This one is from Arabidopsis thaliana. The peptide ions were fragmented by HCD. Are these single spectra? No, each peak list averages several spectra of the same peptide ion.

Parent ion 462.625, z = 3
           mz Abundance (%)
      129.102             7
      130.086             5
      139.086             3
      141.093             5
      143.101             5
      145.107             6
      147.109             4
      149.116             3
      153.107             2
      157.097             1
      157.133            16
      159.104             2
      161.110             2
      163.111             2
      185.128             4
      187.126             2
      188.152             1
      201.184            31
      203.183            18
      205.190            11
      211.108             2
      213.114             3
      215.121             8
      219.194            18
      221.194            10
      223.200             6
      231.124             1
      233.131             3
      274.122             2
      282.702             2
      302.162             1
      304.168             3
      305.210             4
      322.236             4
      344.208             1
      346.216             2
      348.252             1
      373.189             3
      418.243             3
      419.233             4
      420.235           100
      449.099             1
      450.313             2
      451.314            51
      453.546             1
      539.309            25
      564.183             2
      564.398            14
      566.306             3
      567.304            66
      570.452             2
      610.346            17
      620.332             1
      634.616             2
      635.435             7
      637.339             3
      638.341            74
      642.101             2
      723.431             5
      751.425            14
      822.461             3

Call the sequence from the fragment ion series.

The precursor m/z of 462.625 at charge 3+ translates to a neutral mass of 1384.853 Da.

Reading the y ions from the C-terminus, with water plus a proton (19.018) as the start:
y1 451.314: +432.296 = K(+304.21)
y2 564.398: +113.084 = L/I
y3 635.435: +71.037 = A
Whole peptide (MH+) minus the last y ion: 750.43 = a stretch of undetermined residues

The b ions, taken from the N-terminus, build up from a proton (1.007):
b1 420.235: +419.228 = D with the terminal +304.21
b2 567.304: +147.069 = F
b3 638.341: +71.037 = A
b4 751.425: +113.084 = L/I
b5 822.461: +71.036 = A
From the last b ion up to MH+ less water: 545.39 = a gap consistent with K(+304.21) + L/I

The matched sequence, (+304.21)-DFALALK(+304.21), has a theoretical mass of 1384.854 Da. Note that the steps do not separate L from I.

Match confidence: 99%
Marked peaks:
157.133 int. AL-CO
185.128 int. AL
282.702 y2++
305.210 intact tag
420.235 b1+
451.314 y1+
539.309 a2+
564.398 y2+
567.304 b2+
610.346 a3+
620.332 b3-H2O+
635.435 y3+
638.341 b3+
723.431 a4+
751.425 b4+
822.461 b5+